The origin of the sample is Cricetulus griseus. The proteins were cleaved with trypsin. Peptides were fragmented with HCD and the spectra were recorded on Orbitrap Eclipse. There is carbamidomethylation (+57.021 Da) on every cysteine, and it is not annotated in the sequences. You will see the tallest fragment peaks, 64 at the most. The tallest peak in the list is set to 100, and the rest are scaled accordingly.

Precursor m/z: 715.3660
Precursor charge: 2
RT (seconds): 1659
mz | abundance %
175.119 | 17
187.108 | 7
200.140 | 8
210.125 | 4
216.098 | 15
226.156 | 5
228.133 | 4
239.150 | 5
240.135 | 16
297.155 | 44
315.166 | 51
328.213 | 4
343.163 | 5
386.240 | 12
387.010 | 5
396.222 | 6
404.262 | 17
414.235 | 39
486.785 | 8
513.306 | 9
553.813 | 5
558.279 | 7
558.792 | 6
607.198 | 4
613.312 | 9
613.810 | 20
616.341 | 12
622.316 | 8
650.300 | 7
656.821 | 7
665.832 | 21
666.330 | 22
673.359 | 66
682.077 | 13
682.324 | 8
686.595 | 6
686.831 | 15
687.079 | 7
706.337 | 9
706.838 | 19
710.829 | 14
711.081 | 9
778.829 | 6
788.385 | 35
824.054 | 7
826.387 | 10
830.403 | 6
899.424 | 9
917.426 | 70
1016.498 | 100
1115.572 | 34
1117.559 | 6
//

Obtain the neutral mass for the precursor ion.
1428.717 Da [(m/z − 1.00728) × 2].

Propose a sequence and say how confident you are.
{"VSQVVEDGPDTKR": "almost certain"}

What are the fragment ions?
- 175.119: y1
- 404.262: y3
- 616.341: y5
- 673.359: y6
- 788.385: y7
- 917.426: y8
- 1016.498: y9
- 1115.572: y10
- 622.316: y11(2+)
- 665.832: y12(2+)
- 187.108: b2
- 315.166: b3
- 414.235: b4
- 513.306: b5
- 899.424: y8-18
- 613.312: y11-18(2+)
- 613.810: y11-17(2+)
- 656.821: y12-18(2+)
- 297.155: b3-18
- 396.222: b4-18
- 386.240: a4
- 200.140: internal QV-28
- 216.098: internal SQ
- 228.133: internal QV
- 666.330: y12(2+) M+1

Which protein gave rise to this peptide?
SUMO-activating enzyme subunit 1 (A0A8C2MAB7), residues 190 to 202; the same sequence is also encoded elsewhere (other genes: 1).